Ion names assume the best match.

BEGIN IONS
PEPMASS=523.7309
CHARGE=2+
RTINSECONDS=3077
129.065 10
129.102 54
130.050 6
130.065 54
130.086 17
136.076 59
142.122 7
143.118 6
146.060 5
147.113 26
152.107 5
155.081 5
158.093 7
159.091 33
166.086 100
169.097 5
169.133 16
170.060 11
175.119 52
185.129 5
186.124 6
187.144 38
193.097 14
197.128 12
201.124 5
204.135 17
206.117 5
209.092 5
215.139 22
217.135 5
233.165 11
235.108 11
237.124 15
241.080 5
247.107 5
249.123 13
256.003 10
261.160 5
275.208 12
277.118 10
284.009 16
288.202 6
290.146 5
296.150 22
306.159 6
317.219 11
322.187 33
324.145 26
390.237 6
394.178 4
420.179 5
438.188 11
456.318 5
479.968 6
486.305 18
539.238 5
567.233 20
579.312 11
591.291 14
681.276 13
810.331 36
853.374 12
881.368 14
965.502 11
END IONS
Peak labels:
y1 +F	166.09
y2 +A	237.12
b2 +HW	324.15
b3 +N	438.19
b4 +E	567.23
b6 +WG	810.33
b7 +A	881.37
b3-H2O	420.18
a2	296.15
a4	539.24
a7	853.37
immonium W	159.09
Top candidate: HWNEWGAF - 98%
Modifications: none; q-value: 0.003; Cleavage: one end was not made by the enzyme; Residues whose order the peaks leave open: H1-W2, W5-G6

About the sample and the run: The sample was sourced from Homo sapiens. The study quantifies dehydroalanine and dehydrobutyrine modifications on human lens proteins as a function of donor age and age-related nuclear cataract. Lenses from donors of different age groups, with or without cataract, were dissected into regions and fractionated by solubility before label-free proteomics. Lens regions homogenized and split into water-soluble, urea-soluble and urea-insoluble fractions; reduced, alkylated, trypsin-digested, STAGE-tip cleaned; nanoLC C18 90-min gradient, Q Exactive Plus, data-dependent HCD MS/MS. Sample conditions: material: lens fiber cells; extract: urea-insoluble fraction; lens region: outer nucleus. Proteolysis: trypsin. Fragmentation mode: HCD.